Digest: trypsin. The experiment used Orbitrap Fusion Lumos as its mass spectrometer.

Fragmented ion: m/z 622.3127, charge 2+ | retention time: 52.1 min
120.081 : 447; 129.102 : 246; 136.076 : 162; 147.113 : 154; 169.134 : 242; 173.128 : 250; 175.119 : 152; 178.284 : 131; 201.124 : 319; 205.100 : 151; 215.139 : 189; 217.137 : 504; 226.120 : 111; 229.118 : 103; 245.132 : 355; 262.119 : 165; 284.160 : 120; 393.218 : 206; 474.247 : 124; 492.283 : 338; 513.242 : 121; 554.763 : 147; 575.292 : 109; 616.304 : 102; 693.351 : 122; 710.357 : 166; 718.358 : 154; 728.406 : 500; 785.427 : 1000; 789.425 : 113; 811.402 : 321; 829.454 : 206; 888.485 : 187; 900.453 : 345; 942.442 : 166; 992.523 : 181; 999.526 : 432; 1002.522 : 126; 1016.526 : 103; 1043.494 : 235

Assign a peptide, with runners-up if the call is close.
VTTMTSMPTFK [0.99]

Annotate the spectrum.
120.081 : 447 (imm. F); 129.102 : 246 (y1-H2O); 136.076 : 162 (unknown); 147.113 : 154 (y1); 169.134 : 242 (unknown); 173.128 : 250 (a2); 175.119 : 152 (unknown); 178.284 : 131 (unknown); 201.124 : 319 (b2); 205.100 : 151 (unknown); 215.139 : 189 (unknown); 217.137 : 504 (unknown); 226.120 : 111 (unknown); 229.118 : 103 (unknown); 245.132 : 355 (unknown); 262.119 : 165 (unknown); 284.160 : 120 (b3-H2O); 393.218 : 206 (unknown); 474.247 : 124 (unknown); 492.283 : 338 (y4); 513.242 : 121 (y9-H2O²⁺); 554.763 : 147 (unknown); 575.292 : 109 (unknown); 616.304 : 102 (unknown); 693.351 : 122 (unknown); 710.357 : 166 (y6); 718.358 : 154 (unknown); 728.406 : 500 (unknown); 785.427 : 1000 (unknown); 789.425 : 113 (unknown); 811.402 : 321 (y7); 829.454 : 206 (unknown); 888.485 : 187 (unknown); 900.453 : 345 (unknown); 942.442 : 166 (y8); 992.523 : 181 (unknown); 999.526 : 432 (unknown); 1002.522 : 126 (unknown); 1016.526 : 103 (unknown); 1043.494 : 235 (y9)

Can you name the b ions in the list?
b2.

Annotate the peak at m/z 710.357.
m/z: 710.357 | Ion: y6 | Description: the last 6 residues (SMPTFK), charge 1+